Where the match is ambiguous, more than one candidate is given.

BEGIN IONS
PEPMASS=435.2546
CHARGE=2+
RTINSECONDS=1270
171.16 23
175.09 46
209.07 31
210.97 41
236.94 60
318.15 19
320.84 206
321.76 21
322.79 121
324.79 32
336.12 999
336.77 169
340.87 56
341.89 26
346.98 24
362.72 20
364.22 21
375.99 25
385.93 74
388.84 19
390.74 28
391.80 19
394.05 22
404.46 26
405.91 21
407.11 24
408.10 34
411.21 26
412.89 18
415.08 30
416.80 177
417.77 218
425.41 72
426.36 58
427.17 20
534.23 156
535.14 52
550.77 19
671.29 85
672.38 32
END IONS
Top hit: VVHVPYR
Reliability: fairly high, 85%
Chemical formula: C41H64N12O9 | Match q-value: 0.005 | Observed mass: 868.495 Da | Residues whose order the peaks leave open: V4-Y6
Assigned peaks: a(2) = 171.16, y(1) = 175.09, b(3)-H2O = 318.15, b(3) = 336.12, y(4) = 534.23, y(4) isotope = 535.14, y(5) = 671.29, y(5) isotope = 672.38

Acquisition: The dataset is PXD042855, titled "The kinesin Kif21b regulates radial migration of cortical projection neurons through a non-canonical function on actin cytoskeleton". Sample origin: Mus musculus. Kif21b or control IgG immunoprecipitation from E18 cortex lysate, TCA precipitation, reduction/alkylation, Lys-C/trypsin digestion, C18 desalting; nano-LC C18 90 min gradient, positive DDA top20 CID, injected in triplicate. Sample conditions: material: brain cortex; time: embryonic day 18. Digested with trypsin. MS/MS on Orbitrap Exploris 480, fragmentation by CID. Fragment tolerance: 0.5 m/z.